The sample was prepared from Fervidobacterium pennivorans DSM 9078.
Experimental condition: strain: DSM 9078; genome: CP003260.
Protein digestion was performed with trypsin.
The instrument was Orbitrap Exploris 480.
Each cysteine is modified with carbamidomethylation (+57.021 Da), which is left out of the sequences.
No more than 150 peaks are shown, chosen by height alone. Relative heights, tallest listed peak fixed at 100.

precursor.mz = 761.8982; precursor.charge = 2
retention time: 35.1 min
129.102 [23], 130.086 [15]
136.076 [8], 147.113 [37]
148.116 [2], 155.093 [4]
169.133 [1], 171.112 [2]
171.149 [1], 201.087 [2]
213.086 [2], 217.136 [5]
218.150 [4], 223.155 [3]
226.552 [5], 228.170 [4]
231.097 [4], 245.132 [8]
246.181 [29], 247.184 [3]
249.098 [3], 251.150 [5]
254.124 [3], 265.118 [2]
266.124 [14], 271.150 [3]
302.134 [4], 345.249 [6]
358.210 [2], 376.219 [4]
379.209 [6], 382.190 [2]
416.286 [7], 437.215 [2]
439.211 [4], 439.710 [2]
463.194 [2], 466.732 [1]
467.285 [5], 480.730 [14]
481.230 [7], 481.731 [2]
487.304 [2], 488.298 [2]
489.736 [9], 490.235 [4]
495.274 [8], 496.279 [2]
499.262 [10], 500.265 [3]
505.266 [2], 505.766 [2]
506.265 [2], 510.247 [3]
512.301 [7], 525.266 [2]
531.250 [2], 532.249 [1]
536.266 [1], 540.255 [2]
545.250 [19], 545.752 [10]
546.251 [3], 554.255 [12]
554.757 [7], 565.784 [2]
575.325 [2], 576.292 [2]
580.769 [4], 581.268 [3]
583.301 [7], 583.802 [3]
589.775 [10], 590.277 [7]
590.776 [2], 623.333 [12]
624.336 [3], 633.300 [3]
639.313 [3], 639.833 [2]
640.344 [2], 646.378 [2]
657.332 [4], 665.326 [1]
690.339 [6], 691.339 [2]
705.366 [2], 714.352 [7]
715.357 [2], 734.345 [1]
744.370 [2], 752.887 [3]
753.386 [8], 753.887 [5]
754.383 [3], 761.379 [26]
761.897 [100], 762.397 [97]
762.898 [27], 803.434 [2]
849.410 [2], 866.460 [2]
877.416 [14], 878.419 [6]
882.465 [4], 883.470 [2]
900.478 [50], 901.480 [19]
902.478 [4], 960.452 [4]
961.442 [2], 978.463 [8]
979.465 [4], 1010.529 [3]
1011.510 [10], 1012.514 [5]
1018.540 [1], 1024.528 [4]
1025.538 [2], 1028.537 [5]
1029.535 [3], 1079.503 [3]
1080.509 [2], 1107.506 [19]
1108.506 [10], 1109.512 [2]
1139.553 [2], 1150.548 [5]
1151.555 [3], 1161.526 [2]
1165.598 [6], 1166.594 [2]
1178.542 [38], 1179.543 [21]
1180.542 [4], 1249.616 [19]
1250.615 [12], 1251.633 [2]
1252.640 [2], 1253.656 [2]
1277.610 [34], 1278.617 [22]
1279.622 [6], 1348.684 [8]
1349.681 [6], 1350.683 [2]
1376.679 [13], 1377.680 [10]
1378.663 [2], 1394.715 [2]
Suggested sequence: NRLDSAGYTEAVVK (99%)
PTMs: none
Elemental formula: C65H107N19O23
Calculated monoisotopic mass: 1521.7787 Da
Intensity explained: 72%
Cleavages seen: 11 of 13
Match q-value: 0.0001
Taxon: Fervidobacterium pennivorans
Order taken from the database: N1-R2, S5-A6
Labelled peaks: 761.897 (precursor(2+)), 762.397 (precursor(2+) 13C), 1178.542 (b11), 147.113 (y1), 1277.610 (b12), 246.181 (y2), 762.898 (precursor(2+) 13C2), 129.102 (y1-H2O), 1278.617 (b12 13C), 1179.543 (b11 13C), 1107.506 (b10), 1249.616 (a12), 545.250 (b10-H2O(2+)), 130.086 (y1-NH3), 877.416 (b8), 480.730 (b9-H2O(2+)), 1376.679 (b13), 554.255 (b10(2+)), 1250.615 (a12 13C), 499.262 (b4), 589.775 (b11(2+)), 545.752 (b10-H2O(2+) 13C), 1108.506 (b10 13C), 1377.680 (b13 13C), 489.736 (b9(2+)), 1348.684 (a13), 136.076 (imm. Y), 753.386 (precursor-NH3(2+)), 978.463 (b9), 416.286 (y4), 554.757 (b10(2+) 13C), 481.230 (b9-H2O(2+) 13C), 714.352 (b7), 590.277 (b11(2+) 13C), 878.419 (b8 13C), 345.249 (y3), 1279.622 (b12 13C2), 1349.681 (a13 13C), 1150.548 (a11), 753.887 (precursor-NH3(2+) 13C), 960.452 (b9-H2O), 228.170 (y2-H2O), 231.097 (internal TE), 1180.542 (b11 13C2), 1024.528 (y10), 490.235 (b9(2+) 13C), 302.134 (internal TEA), 580.769 (b11-H2O(2+)), 439.211 (b8(2+)), 657.332 (b6), 979.465 (b9 13C), 754.383 (precursor-NH3(2+) 13C2), 581.268 (b11-H2O(2+) 13C), 247.184 (y2 13C), 1151.555 (a11 13C), 254.124 (b2-NH3), 639.313 (b12(2+)), 546.251 (b10-H2O(2+) 13C2), 752.887 (precursor-H2O(2+)), 500.265 (b4 13C), 271.150 (b2), 1079.503 (a10), 213.086 (internal TE-H2O), 1025.538 (y10 13C), 961.442 (b9-NH3), 715.357 (b7 13C), 1109.512 (b10 13C2), 1139.553 (y11), 866.460 (y8), 1350.683 (a13 13C2), 646.378 (y6), 171.112 (internal AV), 590.776 (b11(2+) 13C2), 148.116 (y1 13C), 1080.509 (a10 13C), 1161.526 (b11-NH3), 201.087 (internal EA), 481.731 (b9-H2O(2+) 13C2), 265.118 (internal YT), 439.710 (b8(2+) 13C)
Probable second peptide in the scan: IMIHQPLGGAEGTAK (2+, m/z 761.91): 218.150 (y2), 245.132 (b2), 376.219 (y4), 495.274 (b4), 623.333 (b5), 690.339 (y8), 900.478 (y10), 1028.537 (y11), 1165.598 (y12)